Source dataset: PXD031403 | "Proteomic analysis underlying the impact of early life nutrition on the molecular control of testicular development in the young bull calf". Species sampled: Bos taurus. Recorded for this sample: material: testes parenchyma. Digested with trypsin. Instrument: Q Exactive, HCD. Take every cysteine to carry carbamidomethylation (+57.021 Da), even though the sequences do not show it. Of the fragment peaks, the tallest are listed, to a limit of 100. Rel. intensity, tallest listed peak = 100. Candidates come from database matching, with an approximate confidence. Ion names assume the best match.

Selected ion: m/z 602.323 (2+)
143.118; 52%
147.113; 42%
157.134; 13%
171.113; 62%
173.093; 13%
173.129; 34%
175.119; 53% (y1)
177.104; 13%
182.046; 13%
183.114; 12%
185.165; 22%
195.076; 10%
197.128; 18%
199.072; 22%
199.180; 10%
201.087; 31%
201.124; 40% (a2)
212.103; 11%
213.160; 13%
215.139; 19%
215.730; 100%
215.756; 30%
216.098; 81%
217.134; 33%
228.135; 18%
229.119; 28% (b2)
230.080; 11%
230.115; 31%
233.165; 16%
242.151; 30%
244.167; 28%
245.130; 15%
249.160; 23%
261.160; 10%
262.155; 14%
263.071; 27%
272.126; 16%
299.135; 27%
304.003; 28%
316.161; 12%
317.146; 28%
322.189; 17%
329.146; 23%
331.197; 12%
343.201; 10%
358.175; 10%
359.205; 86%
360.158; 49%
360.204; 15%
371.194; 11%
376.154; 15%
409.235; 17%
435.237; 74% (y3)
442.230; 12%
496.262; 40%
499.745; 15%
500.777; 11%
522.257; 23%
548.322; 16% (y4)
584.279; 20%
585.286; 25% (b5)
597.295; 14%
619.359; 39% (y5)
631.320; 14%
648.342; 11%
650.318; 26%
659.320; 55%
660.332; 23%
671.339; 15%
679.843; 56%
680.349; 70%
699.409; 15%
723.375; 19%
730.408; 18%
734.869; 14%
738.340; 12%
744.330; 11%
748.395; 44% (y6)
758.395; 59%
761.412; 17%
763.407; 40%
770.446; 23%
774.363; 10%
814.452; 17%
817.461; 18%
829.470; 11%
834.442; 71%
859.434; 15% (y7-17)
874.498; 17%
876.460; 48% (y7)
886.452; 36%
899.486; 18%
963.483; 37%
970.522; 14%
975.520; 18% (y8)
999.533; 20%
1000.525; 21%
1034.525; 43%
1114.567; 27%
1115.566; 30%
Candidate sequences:
#1 LDVQEAIPYR: high, 90%
Share of listed intensity explained: 15% | Backbone bonds with an ion: 7 of 9 | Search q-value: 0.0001 | From protein: NEDD4 binding protein 2 (N4BP2, E1BIJ5) | Residues: 1057-1066 | Measured neutral mass: 1202.631 Da
Probable co-eluting peptide: TNTQPFDLQVYHPSR (3+, m/z 601.63): b2 216.098, b3 317.146, y3 359.205, y4 496.262, y6 758.395, y7 886.452, y9 1114.567